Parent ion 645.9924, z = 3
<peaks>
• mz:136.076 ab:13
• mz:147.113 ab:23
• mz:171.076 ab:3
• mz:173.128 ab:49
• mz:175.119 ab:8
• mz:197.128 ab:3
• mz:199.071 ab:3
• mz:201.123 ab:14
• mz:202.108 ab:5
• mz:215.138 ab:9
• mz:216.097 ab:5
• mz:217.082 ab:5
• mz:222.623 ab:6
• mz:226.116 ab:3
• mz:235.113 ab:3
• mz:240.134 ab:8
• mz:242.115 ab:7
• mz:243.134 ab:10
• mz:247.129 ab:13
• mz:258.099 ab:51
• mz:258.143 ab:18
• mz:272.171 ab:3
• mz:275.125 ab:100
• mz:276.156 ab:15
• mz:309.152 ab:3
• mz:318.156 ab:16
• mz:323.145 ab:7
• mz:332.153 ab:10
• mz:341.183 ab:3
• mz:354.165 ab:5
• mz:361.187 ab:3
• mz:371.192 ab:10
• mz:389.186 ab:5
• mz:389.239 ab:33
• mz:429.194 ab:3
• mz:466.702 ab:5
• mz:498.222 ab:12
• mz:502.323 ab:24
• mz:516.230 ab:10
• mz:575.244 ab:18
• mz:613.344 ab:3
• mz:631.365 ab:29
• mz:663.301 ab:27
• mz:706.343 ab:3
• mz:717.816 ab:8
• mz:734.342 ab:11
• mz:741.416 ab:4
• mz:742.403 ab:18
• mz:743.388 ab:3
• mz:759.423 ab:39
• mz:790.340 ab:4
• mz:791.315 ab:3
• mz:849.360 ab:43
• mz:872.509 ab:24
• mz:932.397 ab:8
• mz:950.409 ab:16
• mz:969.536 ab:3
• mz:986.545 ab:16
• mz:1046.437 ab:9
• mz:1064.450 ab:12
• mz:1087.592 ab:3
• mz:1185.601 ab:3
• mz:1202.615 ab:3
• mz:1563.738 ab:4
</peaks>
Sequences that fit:
1. HHPGSFADTNLQEILEK: 99%
Formula: C85H130N24O28
Precursor mass error: +3.5 ppm
Bonds covered: 14 of 16
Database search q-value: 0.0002
From protein: Isochorismatase-like domain-containing protein (BJF96_g6706, A0A2J8BZ18)
Position in protein: 101-117
Organism: Verticillium dahliae
Order not fixed by the main ion series: P3-G4
Identified fragments:
<peaks>
• mz:136.076 ab:13 [n/a]
• mz:147.113 ab:23 [y1+]
• mz:171.076 ab:3 [n/a]
• mz:173.128 ab:49 [n/a]
• mz:175.119 ab:8 [n/a]
• mz:197.128 ab:3 [n/a]
• mz:199.071 ab:3 [internal DT-H2O]
• mz:201.123 ab:14 [n/a]
• mz:202.108 ab:5 [n/a]
• mz:215.138 ab:9 [internal EI-CO]
• mz:216.097 ab:5 [internal TN]
• mz:217.082 ab:5 [internal DT]
• mz:222.623 ab:6 [n/a]
• mz:226.116 ab:3 [n/a]
• mz:235.113 ab:3 [n/a]
• mz:240.134 ab:8 [n/a]
• mz:242.115 ab:7 [internal PGS]
• mz:243.134 ab:10 [internal EI]
• mz:247.129 ab:13 [a2+]
• mz:258.099 ab:51 [n/a]
• mz:258.143 ab:18 [y2-H2O+]
• mz:272.171 ab:3 [n/a]
• mz:275.125 ab:100 [b2+]
• mz:276.156 ab:15 [y2+]
• mz:309.152 ab:3 [n/a]
• mz:318.156 ab:16 [n/a]
• mz:323.145 ab:7 [b6-H2O++]
• mz:332.153 ab:10 [b6++]
• mz:341.183 ab:3 [n/a]
• mz:354.165 ab:5 [b3-H2O+]
• mz:361.187 ab:3 [n/a]
• mz:371.192 ab:10 [internal LQE]
• mz:389.186 ab:5 [n/a]
• mz:389.239 ab:33 [y3+]
• mz:429.194 ab:3 [b4+]
• mz:466.702 ab:5 [b9-H2O++]
• mz:498.222 ab:12 [b5-H2O+]
• mz:502.323 ab:24 [y4+]
• mz:516.230 ab:10 [b5+]
• mz:575.244 ab:18 [internal PGSFAD]
• mz:613.344 ab:3 [n/a]
• mz:631.365 ab:29 [y5+]
• mz:663.301 ab:27 [b6+]
• mz:706.343 ab:3 [a7+]
• mz:717.816 ab:8 [b13++]
• mz:734.342 ab:11 [b7+]
• mz:741.416 ab:4 [y6-H2O+]
• mz:742.403 ab:18 [y6-NH3+]
• mz:743.388 ab:3 [n/a]
• mz:759.423 ab:39 [y6+]
• mz:790.340 ab:4 [n/a]
• mz:791.315 ab:3 [n/a]
• mz:849.360 ab:43 [b8+]
• mz:872.509 ab:24 [y7+]
• mz:932.397 ab:8 [b9-H2O+]
• mz:950.409 ab:16 [b9+]
• mz:969.536 ab:3 [y8-NH3+]
• mz:986.545 ab:16 [y8+]
• mz:1046.437 ab:9 [b10-H2O+]
• mz:1064.450 ab:12 [b10+]
• mz:1087.592 ab:3 [y9+]
• mz:1185.601 ab:3 [y10-NH3+]
• mz:1202.615 ab:3 [y10+]
• mz:1563.738 ab:4 [n/a]
</peaks>

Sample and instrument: This one is from Verticillium dahliae JR2. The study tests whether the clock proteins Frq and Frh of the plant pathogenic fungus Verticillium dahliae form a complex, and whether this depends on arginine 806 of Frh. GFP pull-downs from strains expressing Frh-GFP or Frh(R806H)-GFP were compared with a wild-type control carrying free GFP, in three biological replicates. Conditions of this sample: strain: JR2; material: mycelium; medium: simulated xylem medium; time: 2 days; extract: GFP pull-down eluate. Protein cleavage by trypsin. Data were collected on Q Exactive HF. The peak lists were processed by MaxQuant, which moves fragments of known charge to their 1+ m/z.